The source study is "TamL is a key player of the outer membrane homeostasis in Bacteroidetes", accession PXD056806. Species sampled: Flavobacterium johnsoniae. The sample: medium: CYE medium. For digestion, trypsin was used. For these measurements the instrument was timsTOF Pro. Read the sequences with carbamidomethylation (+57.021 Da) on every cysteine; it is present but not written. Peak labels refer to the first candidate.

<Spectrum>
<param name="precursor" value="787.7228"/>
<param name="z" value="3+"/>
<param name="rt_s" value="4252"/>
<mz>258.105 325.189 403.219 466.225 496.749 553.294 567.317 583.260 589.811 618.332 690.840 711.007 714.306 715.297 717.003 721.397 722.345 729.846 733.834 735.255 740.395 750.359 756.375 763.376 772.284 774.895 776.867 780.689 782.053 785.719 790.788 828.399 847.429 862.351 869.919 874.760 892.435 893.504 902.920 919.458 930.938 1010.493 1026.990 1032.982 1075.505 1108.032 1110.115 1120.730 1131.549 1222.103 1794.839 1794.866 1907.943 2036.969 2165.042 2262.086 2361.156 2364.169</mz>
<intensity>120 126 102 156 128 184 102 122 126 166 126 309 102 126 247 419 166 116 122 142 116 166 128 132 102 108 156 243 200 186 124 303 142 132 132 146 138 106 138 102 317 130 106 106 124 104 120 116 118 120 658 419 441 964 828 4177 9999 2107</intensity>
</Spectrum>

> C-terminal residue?
It is lysine (K).

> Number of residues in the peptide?
The peptide has 19 residues.

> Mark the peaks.
b3 at 325.189; y9^2 at 553.294; b5 at 567.317; y6 at 721.397; b12^2 at 763.376; y12^2 at 774.895; prec-NH3^3 at 782.053; y16-NH3^2 at 1010.493; b18^2 at 1108.032; y18^2 at 1131.549; y14 at 1794.839; y15 at 1907.943; y16 at 2036.969; y17 at 2165.042; y18 at 2262.086; prec at 2361.156

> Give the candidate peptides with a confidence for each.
{"VPQELMDQWELRDPVTNYK": 0.99}

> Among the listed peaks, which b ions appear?
b3, b5, b12 and b18.